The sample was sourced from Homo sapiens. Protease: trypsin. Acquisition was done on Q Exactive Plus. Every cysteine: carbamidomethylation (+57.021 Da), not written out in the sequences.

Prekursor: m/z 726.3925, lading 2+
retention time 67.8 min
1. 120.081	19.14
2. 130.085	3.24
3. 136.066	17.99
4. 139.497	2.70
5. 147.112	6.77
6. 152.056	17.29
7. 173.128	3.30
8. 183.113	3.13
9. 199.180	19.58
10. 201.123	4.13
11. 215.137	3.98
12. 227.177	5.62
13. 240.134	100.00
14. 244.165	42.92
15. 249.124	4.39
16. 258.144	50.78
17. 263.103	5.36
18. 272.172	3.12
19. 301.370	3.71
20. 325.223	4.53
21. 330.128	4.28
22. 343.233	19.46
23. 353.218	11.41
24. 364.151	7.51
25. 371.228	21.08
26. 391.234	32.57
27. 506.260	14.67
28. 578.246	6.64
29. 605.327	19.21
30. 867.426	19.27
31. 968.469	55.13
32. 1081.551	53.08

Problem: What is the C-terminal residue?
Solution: Lysine, K.

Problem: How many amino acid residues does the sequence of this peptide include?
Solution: A total of 13 residues.

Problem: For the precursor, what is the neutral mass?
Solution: By the relation M = (m/z − 1.00728) × 2, M is 1450.770 Da.

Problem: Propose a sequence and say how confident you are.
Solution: GSLIITFDVDFPK (prob. 99%)

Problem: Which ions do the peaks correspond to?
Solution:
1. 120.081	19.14 F immonium
2. 130.085	3.24 y_1-NH3
3. 136.066	17.99 ?
4. 139.497	2.70 ?
5. 147.112	6.77 y_1
6. 152.056	17.29 ?
7. 173.128	3.30 int. SL-CO
8. 183.113	3.13 int. SL-H2O
9. 199.180	19.58 int. LI-CO
10. 201.123	4.13 int. SL
11. 215.137	3.98 int. IT
12. 227.177	5.62 int. LI
13. 240.134	100.00 b_3-H2O
14. 244.165	42.92 y_2
15. 249.124	4.39 int. TF
16. 258.144	50.78 b_3
17. 263.103	5.36 int. FD
18. 272.172	3.12 ?
19. 301.370	3.71 ?
20. 325.223	4.53 ?
21. 330.128	4.28 int. DVD
22. 343.233	19.46 a_4
23. 353.218	11.41 b_4-H2O
24. 364.151	7.51 int. TFD
25. 371.228	21.08 b_4
26. 391.234	32.57 y_3
27. 506.260	14.67 y_4
28. 578.246	6.64 ?
29. 605.327	19.21 y_5
30. 867.426	19.27 y_7
31. 968.469	55.13 y_8
32. 1081.551	53.08 y_9

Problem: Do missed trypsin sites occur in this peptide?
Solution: Count: 0.

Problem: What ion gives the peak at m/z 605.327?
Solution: m/z 605.327 corresponds to y_5, i.e. the last 5 residues (VDFPK), charge 1+.